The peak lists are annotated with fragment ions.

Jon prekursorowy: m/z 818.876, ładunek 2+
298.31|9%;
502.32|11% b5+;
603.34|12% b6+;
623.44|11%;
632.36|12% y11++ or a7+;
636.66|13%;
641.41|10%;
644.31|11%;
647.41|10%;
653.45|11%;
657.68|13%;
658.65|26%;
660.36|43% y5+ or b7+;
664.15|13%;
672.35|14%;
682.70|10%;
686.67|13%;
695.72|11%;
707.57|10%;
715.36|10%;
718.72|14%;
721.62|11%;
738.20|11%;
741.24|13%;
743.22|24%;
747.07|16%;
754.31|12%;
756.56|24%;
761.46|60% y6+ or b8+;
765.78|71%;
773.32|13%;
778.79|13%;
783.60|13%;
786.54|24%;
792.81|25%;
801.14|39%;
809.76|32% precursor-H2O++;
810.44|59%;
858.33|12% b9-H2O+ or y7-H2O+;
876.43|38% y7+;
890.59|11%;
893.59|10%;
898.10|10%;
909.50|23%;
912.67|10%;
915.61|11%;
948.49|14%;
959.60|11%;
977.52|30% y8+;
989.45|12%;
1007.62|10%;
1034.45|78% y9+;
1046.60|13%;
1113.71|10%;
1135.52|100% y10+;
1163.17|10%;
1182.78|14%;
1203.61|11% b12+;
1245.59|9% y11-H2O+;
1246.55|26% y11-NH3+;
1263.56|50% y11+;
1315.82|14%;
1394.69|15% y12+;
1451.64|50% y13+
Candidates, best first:
#1 GKGMQTGTDTPEMQR | 99%
Modifications: none
Elemental formula: C64H109N21O25S2
Calculated mass: 1635.7345 Da
Share of listed intensity explained: 44%
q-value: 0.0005
Protein match: Nebulette isoform X1 (NEBL, A0A6J0UBW4)
Taxon: Pogona vitticeps
Order not shown by the fragments: G1-K2, D9-E12, M13-R15

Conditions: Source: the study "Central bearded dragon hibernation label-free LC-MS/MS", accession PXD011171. The sample was taken from Pogona vitticeps. Enzyme: trypsin. Note that the instrument was Orbitrap Fusion Lumos. MS2 resolution: low (0.5 m/z tolerance).